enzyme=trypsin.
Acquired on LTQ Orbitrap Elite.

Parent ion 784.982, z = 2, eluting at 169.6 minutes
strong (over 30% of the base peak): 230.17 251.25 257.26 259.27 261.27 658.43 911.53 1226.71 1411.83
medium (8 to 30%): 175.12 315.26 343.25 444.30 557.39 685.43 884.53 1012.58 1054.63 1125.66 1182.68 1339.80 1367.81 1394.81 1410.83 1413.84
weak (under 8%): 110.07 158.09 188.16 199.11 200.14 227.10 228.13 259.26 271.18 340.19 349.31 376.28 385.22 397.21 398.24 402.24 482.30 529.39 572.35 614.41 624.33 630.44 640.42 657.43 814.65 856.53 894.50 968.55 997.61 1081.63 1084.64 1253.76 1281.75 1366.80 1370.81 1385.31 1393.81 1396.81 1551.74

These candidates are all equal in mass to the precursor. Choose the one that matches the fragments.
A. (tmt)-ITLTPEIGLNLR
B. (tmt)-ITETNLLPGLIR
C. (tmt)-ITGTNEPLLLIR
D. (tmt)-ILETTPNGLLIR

A
Matched b and y ions by option: 16 for A, 6 for B, 6 for C and 6 for D.

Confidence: near certain
Labelled peaks: 175.12 [y1] | 402.24 [y3] | 572.35 [y5] | 685.43 [y6] | 911.53 [y8] | 1012.58 [y9] | 1125.66 [y10] | 1226.71 [y11] | 343.25 [b1] | 444.30 [b2] | 557.39 [b3] | 658.43 [b4] | 884.53 [b6] | 997.61 [b7] | 1054.63 [b8] | 1281.75 [b10] | 158.09 [y1-NH3] | 271.18 [y2-NH3] | 385.22 [y3-NH3] | 894.50 [y8-NH3] | 640.42 [b4-H2O] | 315.26 [a1] | 529.39 [a3] | 630.44 [a4] | 856.53 [a6] | 1253.76 [a10] | 340.19 [int. PEI] | 397.21 [int. PEIG] | 398.24 [int. IGLN] | 624.33 [int. PEIGLN] | 230.17 [intact tag]